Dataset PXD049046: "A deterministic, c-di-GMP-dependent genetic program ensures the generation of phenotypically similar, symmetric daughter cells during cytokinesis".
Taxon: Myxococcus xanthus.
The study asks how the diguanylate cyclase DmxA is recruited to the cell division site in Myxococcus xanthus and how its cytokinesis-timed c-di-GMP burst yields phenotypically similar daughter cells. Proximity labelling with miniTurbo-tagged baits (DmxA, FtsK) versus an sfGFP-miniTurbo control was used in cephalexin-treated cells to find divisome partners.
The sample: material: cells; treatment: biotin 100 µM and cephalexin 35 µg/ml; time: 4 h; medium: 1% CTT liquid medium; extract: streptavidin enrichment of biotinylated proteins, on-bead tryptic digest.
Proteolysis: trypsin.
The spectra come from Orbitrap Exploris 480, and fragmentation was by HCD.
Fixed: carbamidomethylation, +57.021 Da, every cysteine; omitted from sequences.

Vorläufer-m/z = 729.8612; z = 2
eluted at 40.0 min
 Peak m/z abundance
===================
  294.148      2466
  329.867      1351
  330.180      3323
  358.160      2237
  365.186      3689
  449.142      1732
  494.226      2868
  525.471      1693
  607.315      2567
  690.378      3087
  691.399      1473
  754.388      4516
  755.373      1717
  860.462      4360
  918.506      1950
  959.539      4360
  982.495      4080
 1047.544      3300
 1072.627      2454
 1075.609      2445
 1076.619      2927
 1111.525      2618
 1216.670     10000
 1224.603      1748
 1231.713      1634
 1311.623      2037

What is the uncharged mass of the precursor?
Result 1457.708 Da; calc: (m/z − 1.00728) × 2.

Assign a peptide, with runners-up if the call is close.
FSLEDLFLEAM[+15.9949]K
Confidence in the match: 99%

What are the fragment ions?
294.148 -> y(2) | 330.180 -> b(3)-H2O | 358.160 -> internal-LED | 365.186 -> y(3) | 494.226 -> y(4) | 607.315 -> y(5) | 690.378 -> y(6)-CH4SO | 754.388 -> y(6) | 982.495 -> y(8) | 1111.525 -> y(9) | 1224.603 -> y(10)

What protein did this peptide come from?
PilH (pilH, O30385), residues 303 to 314.

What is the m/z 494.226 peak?
The signal at m/z 494.226 is annotated y(4): the last 4 residues (EAMK), charge 1+.

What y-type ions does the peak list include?
y2, y3, y4, y5, y6, y8, y9 and y10.